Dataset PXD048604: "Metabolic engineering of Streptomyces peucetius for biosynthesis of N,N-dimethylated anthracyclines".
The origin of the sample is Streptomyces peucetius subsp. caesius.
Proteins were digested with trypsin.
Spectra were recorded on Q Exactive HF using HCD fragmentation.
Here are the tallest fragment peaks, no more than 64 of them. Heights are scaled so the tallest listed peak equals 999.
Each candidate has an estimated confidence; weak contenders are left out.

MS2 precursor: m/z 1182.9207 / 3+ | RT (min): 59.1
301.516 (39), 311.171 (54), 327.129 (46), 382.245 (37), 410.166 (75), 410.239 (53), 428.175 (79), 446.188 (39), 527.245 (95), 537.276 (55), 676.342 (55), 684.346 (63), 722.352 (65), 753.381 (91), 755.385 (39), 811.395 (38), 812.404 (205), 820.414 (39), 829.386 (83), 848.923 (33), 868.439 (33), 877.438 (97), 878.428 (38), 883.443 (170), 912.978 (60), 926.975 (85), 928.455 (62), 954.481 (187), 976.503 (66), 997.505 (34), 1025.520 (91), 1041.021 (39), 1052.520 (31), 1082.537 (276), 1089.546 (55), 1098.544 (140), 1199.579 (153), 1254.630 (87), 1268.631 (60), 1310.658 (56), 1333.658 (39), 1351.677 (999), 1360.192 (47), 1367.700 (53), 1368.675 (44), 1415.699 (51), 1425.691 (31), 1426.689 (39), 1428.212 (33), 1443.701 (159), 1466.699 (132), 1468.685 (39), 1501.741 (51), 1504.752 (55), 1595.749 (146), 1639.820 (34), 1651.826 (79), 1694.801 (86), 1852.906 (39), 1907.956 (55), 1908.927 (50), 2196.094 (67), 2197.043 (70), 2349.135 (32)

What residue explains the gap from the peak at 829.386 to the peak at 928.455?
The residue mass of valine (V) is 99.068, which matches the gap of 99.069.

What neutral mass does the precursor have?
3545.740 Da, i.e. (m/z − 1.00728) × 3.

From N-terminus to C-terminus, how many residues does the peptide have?
Residues: 35.

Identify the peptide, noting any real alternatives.
ESQTVFHVRDPFPVGGVVEDPATGAAAGAFGAYAR [secure]

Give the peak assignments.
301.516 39 ?
311.171 54 internal PVGG
327.129 46 b3-H2O
382.245 37 ?
410.166 75 ?
410.239 53 internal PVGGV
428.175 79 b4-H2O
446.188 39 b4
527.245 95 b5-H2O
537.276 55 y5
676.342 55 y15++
684.346 63 y6
722.352 65 b12++
753.381 91 ?
755.385 39 y7
811.395 38 ?
812.404 205 y8
820.414 39 b14++
829.386 83 b7
848.923 33 b15++
868.439 33 b16-H2O++
877.438 97 b16++
878.428 38 ?
883.443 170 y9
912.978 60 ?
926.975 85 b17++
928.455 62 b8
954.481 187 y10
976.503 66 b18++
997.505 34 ?
1025.520 91 y11
1041.021 39 b19++
1052.520 31 y23++
1082.537 276 y12
1089.546 55 b20-H2O++
1098.544 140 b20++
1199.579 153 b10
1254.630 87 y14
1268.631 60 ?
1310.658 56 ?
1333.658 39 y15-H2O
1351.677 999 y15
1360.192 47 ?
1367.700 53 ?
1368.675 44 ?
1415.699 51 a12
1425.691 31 b12-H2O
1426.689 39 b12-NH3
1428.212 33 y29++
1443.701 159 b12
1466.699 132 y16
1468.685 39 ?
1501.741 51 y30++
1504.752 55 ?
1595.749 146 y17
1639.820 34 b14
1651.826 79 ?
1694.801 86 y18
1852.906 39 b17
1907.956 55 ?
1908.927 50 ?
2196.094 67 b20
2197.043 70 ?
2349.135 32 ?